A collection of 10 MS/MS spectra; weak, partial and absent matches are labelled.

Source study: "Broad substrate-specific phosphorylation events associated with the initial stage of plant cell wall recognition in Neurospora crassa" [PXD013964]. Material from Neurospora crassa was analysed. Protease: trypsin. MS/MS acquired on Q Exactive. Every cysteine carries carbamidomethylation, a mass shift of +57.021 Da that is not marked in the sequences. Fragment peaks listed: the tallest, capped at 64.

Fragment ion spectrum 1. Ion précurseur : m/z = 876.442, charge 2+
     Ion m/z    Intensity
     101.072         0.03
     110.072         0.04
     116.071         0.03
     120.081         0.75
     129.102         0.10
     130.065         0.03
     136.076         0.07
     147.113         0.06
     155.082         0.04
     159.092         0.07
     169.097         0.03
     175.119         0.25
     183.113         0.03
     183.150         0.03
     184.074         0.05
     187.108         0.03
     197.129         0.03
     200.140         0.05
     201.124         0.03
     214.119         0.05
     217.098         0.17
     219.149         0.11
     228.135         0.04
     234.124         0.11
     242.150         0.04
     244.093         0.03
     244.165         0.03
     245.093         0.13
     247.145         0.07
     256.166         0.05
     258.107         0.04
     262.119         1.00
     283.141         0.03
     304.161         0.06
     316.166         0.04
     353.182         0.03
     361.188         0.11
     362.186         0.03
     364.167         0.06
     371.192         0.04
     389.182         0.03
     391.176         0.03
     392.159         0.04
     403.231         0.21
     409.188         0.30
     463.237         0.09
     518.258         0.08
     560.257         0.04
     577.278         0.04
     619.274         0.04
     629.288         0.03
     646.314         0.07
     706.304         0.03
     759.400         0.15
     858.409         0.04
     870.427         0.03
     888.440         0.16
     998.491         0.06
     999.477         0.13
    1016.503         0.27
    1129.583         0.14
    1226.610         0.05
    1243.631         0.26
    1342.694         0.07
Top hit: FNFVNIQELQDVER at M+1 [0.99]
Intensity explained: 78%
Bond coverage: 12 of 13
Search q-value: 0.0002
Protein: Replication protein A subunit (rpa-1, Q1K7R9)
Order taken from the database: F1-N2
Annotated peaks: y1 = 175.12, y2 = 304.16, y3 = 403.23, y4 = 518.26, y5 = 646.31, y6 = 759.40, y7 = 888.44, y8 = 1016.50, y9 = 1129.58, y10 = 1243.63, y11 = 1342.69, b2 = 262.12, b3 = 409.19, y5-NH3 = 629.29, y7-H2O = 870.43, y8-H2O = 998.49, y8-NH3 = 999.48, y10-NH3 = 1226.61, b2-NH3 = 245.09, b3-H2O = 391.18, b3-NH3 = 392.16, a2 = 234.12, internal-NI-CO = 200.14, internal-VN = 214.12, internal-FV-CO = 219.15, internal-NI = 228.14, internal-IQ = 242.15, internal-QD = 244.09, internal-FV = 247.15, internal-QE = 258.11, internal-IQE-H2O = 353.18, internal-NFV = 361.19, internal-IQE = 371.19, imm. Q = 101.07, imm. F = 120.08

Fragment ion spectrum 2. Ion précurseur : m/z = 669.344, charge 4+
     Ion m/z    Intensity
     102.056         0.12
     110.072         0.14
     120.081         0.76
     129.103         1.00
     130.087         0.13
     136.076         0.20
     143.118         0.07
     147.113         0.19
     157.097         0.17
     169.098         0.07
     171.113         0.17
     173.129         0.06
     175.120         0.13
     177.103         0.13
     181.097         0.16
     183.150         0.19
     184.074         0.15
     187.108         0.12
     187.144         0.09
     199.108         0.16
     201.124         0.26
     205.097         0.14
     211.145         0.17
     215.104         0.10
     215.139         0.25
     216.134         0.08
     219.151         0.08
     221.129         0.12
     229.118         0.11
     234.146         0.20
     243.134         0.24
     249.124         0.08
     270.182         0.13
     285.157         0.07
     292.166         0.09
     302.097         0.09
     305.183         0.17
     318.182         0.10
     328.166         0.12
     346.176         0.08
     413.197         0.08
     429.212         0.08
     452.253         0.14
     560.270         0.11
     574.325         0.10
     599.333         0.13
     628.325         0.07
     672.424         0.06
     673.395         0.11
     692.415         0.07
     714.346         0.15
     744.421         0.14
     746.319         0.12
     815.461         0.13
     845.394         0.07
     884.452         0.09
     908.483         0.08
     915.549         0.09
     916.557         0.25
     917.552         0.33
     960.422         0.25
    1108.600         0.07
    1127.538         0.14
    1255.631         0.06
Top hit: GVIEPTFVDSPLYKDQGIDFFASK at M+1 [0.90]
Intensity explained: 43%
Bond coverage: 10 of 23
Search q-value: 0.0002
Protein: Malate dehydrogenase (tca-15, Q7S1D6)
Order taken from the database: G1-V2, E4-Y13, D15-Q16, G17-I18, D19-F20
Annotated peaks: y1 = 147.11, y2 = 234.15, y3 = 305.18, y4 = 452.25, y6 = 714.35, y8 = 884.45, y10 = 1127.54, y11 = 1255.63, y11²⁺ = 628.33, b2 = 157.10, b3 = 270.18, y1-NH3 = 130.09, y2-H2O = 216.13, a2 = 129.10, internal-PTF-H2O = 328.17, internal-PTF = 346.18, internal-KDQG = 429.21, internal-PTFVD = 560.27, imm. E = 102.06, imm. F = 120.08, imm. Y = 136.08

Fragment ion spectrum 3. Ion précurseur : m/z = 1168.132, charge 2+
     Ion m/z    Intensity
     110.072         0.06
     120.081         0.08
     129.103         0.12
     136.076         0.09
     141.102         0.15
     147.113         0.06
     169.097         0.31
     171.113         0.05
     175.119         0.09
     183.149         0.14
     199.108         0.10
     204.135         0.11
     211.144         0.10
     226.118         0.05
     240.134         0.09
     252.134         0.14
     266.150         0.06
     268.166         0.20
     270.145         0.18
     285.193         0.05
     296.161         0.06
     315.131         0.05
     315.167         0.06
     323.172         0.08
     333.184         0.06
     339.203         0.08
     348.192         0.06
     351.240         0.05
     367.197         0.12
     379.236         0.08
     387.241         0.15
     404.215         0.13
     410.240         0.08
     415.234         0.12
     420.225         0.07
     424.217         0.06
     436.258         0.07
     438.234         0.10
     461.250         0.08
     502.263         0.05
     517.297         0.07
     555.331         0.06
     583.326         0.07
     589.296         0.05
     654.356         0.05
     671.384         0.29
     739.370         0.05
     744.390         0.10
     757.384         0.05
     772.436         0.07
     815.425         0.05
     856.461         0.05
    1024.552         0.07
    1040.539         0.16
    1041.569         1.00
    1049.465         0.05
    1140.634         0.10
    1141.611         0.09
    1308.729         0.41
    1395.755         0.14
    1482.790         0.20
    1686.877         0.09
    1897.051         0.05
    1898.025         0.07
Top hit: APTPAPLGFSSPAVPTATPIGAASR at M+1 [0.99]
Intensity explained: 71%
Bond coverage: 16 of 24
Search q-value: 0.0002
Protein: Actin binding protein (NCU10073, Q7S016)
Order taken from the database: A1-P2, P6-L7, P12-A13, P15-A17, P19-I20, G21-A22, A23-S24
Annotated peaks: y1 = 175.12, y3 = 333.18, y5 = 461.25, y7 = 671.38, y8 = 772.44, y11 = 1041.57, y12 = 1140.63, y14 = 1308.73, y15 = 1395.76, y16 = 1482.79, y17²⁺ = 815.43, y18 = 1686.88, b2 = 169.10, b3 = 270.15, b4 = 367.20, b5 = 438.23, y7-NH3 = 654.36, y11-NH3 = 1024.55, b3-H2O = 252.13, b5-H2O = 420.23, a2 = 141.10, a4 = 339.20, a5 = 410.24, internal-LG = 171.11, internal-PL-CO = 183.15, internal-PT = 199.11, internal-PL = 211.14, internal-PAP = 266.15, internal-PLG = 268.17, internal-PTP = 296.16, internal-PAPL = 379.24, internal-PLGF = 415.23, internal-PAPLG = 436.26, internal-PLGFS = 502.26, internal-PAPLGF = 583.33, internal-PLGFSS = 589.30, imm. F = 120.08

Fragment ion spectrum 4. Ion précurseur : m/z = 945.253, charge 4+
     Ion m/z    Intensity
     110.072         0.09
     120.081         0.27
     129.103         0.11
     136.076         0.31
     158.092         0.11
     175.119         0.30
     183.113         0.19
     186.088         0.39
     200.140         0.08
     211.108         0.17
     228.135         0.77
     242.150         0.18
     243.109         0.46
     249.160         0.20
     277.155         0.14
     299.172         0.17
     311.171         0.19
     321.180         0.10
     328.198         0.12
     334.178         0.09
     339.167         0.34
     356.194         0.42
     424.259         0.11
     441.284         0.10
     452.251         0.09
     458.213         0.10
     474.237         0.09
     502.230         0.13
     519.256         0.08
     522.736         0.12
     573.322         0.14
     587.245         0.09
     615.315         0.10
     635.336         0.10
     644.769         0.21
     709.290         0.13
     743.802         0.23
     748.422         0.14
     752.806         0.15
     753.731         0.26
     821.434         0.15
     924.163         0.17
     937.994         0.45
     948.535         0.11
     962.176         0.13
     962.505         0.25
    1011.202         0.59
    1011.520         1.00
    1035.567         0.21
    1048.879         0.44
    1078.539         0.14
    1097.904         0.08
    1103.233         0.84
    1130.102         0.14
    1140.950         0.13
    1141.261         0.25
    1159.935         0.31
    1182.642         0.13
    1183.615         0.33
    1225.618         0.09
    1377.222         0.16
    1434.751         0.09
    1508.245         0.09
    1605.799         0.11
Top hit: INAGLYIFNPSVIDRVELRPTSIEQETFPAMVR at M+2 [0.80] / INAGLYIFN(+0.98)PSVIDRVELRPTSIEQETFPAMVR at M+1 [0.10]
Either deamidation, or the instrument picked a heavier isotope.
Protein: Mannose-1-phosphate guanyltransferase (mpg-1, Q7RVR8)
Annotated peaks (first sequence): y1 = 175.12, y5 = 573.32, y7 = 821.43, y9 = 1078.54, y14 = 1605.80, y16²⁺ = 937.99, y19²⁺ = 1130.10, y19³⁺ = 753.73, y24³⁺ = 924.16, y25³⁺ = 962.18, y26³⁺ = 1011.20, y27³⁺ = 1048.88, y28³⁺ = 1103.23, y29³⁺ = 1140.95, y30³⁺ = 1159.94, y31³⁺ = 1183.62, b2 = 228.14, b3 = 299.17, b4 = 356.19, y1-NH3 = 158.09, y24-NH3²⁺ = 1377.22, b2-NH3 = 211.11, b4-NH3 = 339.17, b5-NH3 = 452.25, b6-NH3 = 615.32, a2 = 200.14, a4 = 328.20, internal-NA = 186.09, internal-AGL = 242.15, internal-NAG = 243.11, internal-LY-CO = 249.16, internal-LY = 277.16, internal-GLY = 334.18, imm. F = 120.08, imm. Y = 136.08, y25³⁺ 13C = 962.51

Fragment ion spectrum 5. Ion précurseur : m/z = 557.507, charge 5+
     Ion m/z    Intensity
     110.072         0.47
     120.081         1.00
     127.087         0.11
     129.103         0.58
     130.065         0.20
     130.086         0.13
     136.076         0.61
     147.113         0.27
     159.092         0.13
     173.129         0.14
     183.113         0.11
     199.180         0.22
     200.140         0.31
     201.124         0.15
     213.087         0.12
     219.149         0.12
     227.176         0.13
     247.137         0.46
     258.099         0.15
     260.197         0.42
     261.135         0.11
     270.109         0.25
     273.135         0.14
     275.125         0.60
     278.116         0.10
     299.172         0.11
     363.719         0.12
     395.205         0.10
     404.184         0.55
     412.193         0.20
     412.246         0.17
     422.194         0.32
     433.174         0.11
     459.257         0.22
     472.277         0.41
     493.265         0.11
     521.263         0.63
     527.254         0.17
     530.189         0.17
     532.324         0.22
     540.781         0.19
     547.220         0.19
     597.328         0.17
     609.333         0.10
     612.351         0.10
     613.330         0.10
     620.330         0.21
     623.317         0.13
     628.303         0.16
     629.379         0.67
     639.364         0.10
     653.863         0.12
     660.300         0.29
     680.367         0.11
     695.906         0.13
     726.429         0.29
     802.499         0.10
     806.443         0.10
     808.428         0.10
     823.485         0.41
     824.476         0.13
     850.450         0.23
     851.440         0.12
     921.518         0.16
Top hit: HHFVVPGDYNLILLDKLQAHPDLK at M+1 [0.90] / HHFVVPGDYN(+0.98)LILLDKLQAHPDLK [0.10]
Either deamidation, or the instrument picked a heavier isotope.
Intensity explained: 55%
Bond coverage: 13 of 23
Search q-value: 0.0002
Protein: Pyruvate decarboxylase (cfp, P33287)
Order taken from the database: P6-I12, L14-K16, P21-D22
Annotated peaks (first sequence): y1 = 147.11, y2 = 260.20, y4 = 472.28, y5 = 609.33, y6 = 680.37, y7 = 808.43, y8 = 921.52, y11²⁺ = 639.36, y12²⁺ = 695.91, b2 = 275.13, b3 = 422.19, b4 = 521.26, b4²⁺ = 261.14, b5 = 620.33, y1-H2O = 129.10, y1-NH3 = 130.09, b3-H2O = 404.18, a4 = 493.27, internal-LI-CO = 199.18, internal-PD = 213.09, internal-LI = 227.18, internal-PGD = 270.11, internal-YN = 278.12, internal-PGDY = 433.17, internal-PGDYNL = 660.30, imm. H = 110.07, imm. F = 120.08, imm. Y = 136.08

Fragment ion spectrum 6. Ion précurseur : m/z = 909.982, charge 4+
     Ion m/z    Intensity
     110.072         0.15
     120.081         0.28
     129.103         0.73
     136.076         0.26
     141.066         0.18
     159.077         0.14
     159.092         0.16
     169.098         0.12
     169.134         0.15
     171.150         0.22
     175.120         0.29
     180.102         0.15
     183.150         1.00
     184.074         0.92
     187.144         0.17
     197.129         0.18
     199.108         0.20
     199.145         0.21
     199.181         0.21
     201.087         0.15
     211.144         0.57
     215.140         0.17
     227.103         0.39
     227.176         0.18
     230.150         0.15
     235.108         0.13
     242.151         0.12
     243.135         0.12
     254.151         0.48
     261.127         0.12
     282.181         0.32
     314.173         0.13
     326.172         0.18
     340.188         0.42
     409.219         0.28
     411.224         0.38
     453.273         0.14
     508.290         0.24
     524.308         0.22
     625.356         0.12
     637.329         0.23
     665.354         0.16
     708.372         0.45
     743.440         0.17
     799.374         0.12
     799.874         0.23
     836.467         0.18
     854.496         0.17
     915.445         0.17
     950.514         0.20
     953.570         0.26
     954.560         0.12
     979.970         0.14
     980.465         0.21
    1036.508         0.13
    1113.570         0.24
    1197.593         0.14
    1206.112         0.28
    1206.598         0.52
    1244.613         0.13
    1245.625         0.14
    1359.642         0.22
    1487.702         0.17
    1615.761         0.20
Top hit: GTIPIAELTTKVPELLETIQQDMYNKAEVSFR at M+2 [0.99]
Intensity explained: 49%
Bond coverage: 17 of 31
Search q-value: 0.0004
Protein: proline--tRNA ligase (NCU04449, Q7RWB7)
Order taken from the database: G1-T2, I3-V12, P13-L15, T18-I19, S30-F31
Annotated peaks: y1 = 175.12, y3 = 409.22, y4 = 508.29, y5 = 637.33, y6 = 708.37, y7 = 836.47, y8 = 950.51, y9 = 1113.57, y10 = 1244.61, y11 = 1359.64, y12 = 1487.70, y13 = 1615.76, y15²⁺ = 915.45, y16²⁺ = 979.97, y17²⁺ = 1036.51, y20²⁺ = 1206.11, b2 = 159.08, y13-H2O²⁺ = 799.37, y13-NH3²⁺ = 799.87, y20-NH3²⁺ = 1197.59, b2-H2O = 141.07, b3-H2O = 254.15, internal-PIA = 282.18, internal-IAE = 314.17, internal-VPE = 326.17, internal-PEL = 340.19, internal-PIAE = 411.22, internal-PELL = 453.27, internal-PIAEL = 524.31, internal-PIAELT = 625.36, imm. F = 120.08, imm. Y = 136.08, y16²⁺ 13C = 980.47, y10 13C = 1245.63

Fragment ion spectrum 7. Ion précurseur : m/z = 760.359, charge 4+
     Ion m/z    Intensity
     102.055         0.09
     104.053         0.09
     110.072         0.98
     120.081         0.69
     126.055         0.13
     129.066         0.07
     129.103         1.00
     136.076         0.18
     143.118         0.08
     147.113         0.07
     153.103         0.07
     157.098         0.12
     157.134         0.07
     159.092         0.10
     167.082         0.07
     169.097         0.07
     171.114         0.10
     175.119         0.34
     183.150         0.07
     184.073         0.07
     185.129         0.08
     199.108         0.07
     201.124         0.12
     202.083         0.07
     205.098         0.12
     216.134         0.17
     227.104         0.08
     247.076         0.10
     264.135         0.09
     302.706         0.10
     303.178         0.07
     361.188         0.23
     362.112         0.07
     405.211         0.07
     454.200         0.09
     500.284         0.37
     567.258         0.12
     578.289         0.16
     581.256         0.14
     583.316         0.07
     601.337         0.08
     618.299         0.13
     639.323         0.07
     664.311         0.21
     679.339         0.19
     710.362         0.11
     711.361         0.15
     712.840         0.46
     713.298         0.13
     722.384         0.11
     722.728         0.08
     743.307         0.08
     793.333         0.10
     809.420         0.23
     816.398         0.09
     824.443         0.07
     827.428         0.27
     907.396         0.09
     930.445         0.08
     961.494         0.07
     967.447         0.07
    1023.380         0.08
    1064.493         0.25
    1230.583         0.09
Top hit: GVSPRPIEGTGASKPSGHNNGEPET(+79.97)PVER at M+2 [0.45] / GVS(+79.97)PRPIEGTGASKPSGHNNGEPETPVER at M+2 [0.10]
Too few site-determining ions to place the modification firmly.
Annotated peaks (first sequence): y1 = 175.12, y4 = 500.28, y7 = 907.40, y7²⁺ = 454.20, b2 = 157.10, y5-H3PO4 = 583.32, y7-H3PO4 = 809.42, y7-H3PO4²⁺ = 405.21, a2 = 129.10, a3 = 216.13, imm. E = 102.06, imm. H = 110.07

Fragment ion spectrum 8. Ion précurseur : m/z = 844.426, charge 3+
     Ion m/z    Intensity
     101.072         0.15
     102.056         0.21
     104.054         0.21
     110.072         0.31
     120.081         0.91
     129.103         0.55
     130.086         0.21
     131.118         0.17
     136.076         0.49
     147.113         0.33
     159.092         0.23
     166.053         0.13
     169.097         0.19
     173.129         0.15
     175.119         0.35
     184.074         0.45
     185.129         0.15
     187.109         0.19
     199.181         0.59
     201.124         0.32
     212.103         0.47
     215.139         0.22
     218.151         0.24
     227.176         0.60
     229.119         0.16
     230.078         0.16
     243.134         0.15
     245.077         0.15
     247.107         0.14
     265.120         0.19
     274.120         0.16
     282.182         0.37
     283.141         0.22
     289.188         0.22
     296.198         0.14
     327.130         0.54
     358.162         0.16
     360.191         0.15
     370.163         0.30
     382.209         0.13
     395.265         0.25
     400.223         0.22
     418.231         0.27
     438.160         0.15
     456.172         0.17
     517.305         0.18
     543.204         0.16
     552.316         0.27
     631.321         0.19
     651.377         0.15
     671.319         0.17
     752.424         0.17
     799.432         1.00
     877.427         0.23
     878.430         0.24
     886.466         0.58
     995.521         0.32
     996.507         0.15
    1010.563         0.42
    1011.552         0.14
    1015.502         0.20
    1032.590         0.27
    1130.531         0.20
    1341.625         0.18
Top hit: ILLSVMSMLAEPNDESPANVEAAK at M+2 [0.90]
Intensity explained: 44%
Bond coverage: 11 of 23
Order taken from the database: L3-E11, P12-N13, P17-N19
Annotated peaks: y1 = 147.11, y2 = 218.15, y3 = 289.19, y4 = 418.23, y5 = 517.31, y8 = 799.43, y8²⁺ = 400.22, y9 = 886.47, y10 = 1015.50, y11 = 1130.53, y13 = 1341.63, y13²⁺ = 671.32, b2 = 227.18, y1-H2O = 129.10, y1-NH3 = 130.09, y2-NH3 = 201.12, a2 = 199.18, internal-PAN = 283.14, internal-PND = 327.13, internal-PANV = 382.21, internal-EPND = 456.17, internal-PNDES = 543.20, imm. E = 102.06, imm. M = 104.05

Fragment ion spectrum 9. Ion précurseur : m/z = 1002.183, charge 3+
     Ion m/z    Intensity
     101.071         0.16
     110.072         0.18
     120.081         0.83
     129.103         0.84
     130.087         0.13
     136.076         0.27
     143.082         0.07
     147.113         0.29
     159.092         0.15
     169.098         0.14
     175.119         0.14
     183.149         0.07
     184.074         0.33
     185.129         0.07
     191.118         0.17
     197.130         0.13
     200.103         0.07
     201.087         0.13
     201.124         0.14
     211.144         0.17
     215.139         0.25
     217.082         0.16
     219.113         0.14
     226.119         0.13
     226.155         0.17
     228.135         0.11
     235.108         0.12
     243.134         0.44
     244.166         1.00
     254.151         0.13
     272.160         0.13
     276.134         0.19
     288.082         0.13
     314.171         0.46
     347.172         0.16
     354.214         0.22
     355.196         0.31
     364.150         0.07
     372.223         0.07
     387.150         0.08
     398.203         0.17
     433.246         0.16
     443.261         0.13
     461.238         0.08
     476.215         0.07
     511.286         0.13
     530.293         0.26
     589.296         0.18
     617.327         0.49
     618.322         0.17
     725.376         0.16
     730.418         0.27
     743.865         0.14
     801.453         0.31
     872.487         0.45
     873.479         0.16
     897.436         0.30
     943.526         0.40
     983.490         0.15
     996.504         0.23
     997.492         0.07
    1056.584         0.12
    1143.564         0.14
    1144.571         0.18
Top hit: LEAFQPGDKIVDGDVFSELAAALSSAQPK at M+1 [0.98]
Intensity explained: 77%
Bond coverage: 15 of 28
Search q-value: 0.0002
Protein: ADP-ribosylation factor-binding protein GGA1 (NCU06105, Q7S5I2)
Order taken from the database: L1-E2, P6-E18
Annotated peaks: y1 = 147.11, y2 = 244.17, y3 = 372.22, y4 = 443.26, y5 = 530.29, y6 = 617.33, y7 = 730.42, y8 = 801.45, y9 = 872.49, y10 = 943.53, y11 = 1056.58, b2 = 243.13, b3 = 314.17, b4 = 461.24, b5 = 589.30, y1-H2O = 129.10, y1-NH3 = 130.09, y2-H2O = 226.16, y3-H2O = 354.21, y3-NH3 = 355.20, b7-H2O = 725.38, a2 = 215.14, a4 = 433.25, internal-AA = 143.08, internal-LA = 185.13, internal-AF-CO = 191.12, internal-AQ = 200.10, internal-EA = 201.09, internal-LS = 201.12, internal-SE = 217.08, internal-AF = 219.11, internal-QP = 226.12, internal-FS = 235.11, internal-ALS-H2O = 254.15, internal-ALS = 272.16, internal-FQ = 276.13, internal-DGD = 288.08, internal-AFQ = 347.17, internal-FSE = 364.15, internal-VDGD = 387.15, internal-PGDK = 398.20, internal-EAFQ = 476.22, internal-PGDKI = 511.29, imm. Q = 101.07, imm. F = 120.08

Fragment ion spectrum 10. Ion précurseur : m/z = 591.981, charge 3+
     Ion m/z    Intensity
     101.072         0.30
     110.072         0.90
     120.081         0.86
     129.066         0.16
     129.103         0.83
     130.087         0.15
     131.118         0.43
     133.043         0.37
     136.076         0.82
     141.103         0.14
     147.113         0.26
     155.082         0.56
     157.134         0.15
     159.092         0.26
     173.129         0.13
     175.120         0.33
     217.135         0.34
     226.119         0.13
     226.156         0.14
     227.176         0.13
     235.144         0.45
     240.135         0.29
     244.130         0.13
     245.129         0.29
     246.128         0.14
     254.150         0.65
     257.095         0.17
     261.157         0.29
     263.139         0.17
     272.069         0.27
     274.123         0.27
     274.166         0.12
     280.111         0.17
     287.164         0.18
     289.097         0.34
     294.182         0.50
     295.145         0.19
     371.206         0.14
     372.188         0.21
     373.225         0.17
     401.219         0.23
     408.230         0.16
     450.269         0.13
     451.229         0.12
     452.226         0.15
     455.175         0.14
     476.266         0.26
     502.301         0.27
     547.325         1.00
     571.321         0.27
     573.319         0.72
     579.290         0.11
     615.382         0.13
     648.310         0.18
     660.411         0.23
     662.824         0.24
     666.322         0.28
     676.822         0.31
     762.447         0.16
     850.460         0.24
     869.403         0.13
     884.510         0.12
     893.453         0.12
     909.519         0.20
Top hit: VYEKDFSPFLPGVFK at M+1 [0.99]
Intensity explained: 37%
Bond coverage: 7 of 14
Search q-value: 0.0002
Protein: Karyopherin Kap123 (NCU05650, Q7S610)
Order taken from the database: V1-Y2, E3-S7, P8-F9, G12-V13
Annotated peaks: y1 = 147.11, y2 = 294.18, y4 = 450.27, y5 = 547.33, y5²⁺ = 274.17, y6 = 660.41, b2 = 263.14, b7 = 869.40, y1-H2O = 129.10, y1-NH3 = 130.09, b2-H2O = 245.13, a2 = 235.14, internal-PGV = 254.15, internal-PGVF = 401.22, imm. F = 120.08, imm. Y = 136.08